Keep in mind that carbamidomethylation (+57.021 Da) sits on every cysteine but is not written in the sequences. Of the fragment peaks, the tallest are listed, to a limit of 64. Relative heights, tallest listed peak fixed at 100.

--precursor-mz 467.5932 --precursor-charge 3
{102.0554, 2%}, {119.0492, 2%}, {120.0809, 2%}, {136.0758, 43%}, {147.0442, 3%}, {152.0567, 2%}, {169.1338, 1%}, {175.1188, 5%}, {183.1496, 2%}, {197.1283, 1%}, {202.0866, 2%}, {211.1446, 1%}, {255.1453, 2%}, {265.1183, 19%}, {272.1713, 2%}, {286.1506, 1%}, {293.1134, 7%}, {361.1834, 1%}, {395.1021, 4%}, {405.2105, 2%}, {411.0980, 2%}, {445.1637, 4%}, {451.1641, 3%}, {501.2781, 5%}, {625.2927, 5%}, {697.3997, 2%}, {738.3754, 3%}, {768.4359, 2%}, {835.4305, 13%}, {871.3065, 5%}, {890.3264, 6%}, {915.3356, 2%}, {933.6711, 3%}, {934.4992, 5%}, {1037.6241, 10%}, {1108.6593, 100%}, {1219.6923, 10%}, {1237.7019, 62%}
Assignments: y1 = 175.1188; y2 = 272.1713; y4 = 501.2781; y6 = 697.3997; y7 = 768.4359; y9 = 1037.6241; y10 = 1108.6593; y11 = 1237.7019; b2 = 293.1134; y2-NH3 = 255.1453; y11-H2O = 1219.6923; a2 = 265.1183; int. PV-CO = 169.1338; int. PV = 197.1283; imm E = 102.0554; imm Y = 136.0758
Sequence: YEALRAPVTQPR (prob. 99%)
Modified residues: none
Error: +0.4 ppm
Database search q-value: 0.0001
Organism: Homo sapiens

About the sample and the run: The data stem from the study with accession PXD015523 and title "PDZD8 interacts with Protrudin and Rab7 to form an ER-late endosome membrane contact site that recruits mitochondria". The biological material was derived from Homo sapiens. Experimental condition: strain: HCT116; material: cells; treatment: DSP crosslinking; extract: immunoprecipitation, on-bead tryptic digest. The digesting enzyme was trypsin. The measurements were made on Q Exactive Plus. Fragment m/z values are singly charged equivalents where a charge could be assigned, and as recorded otherwise.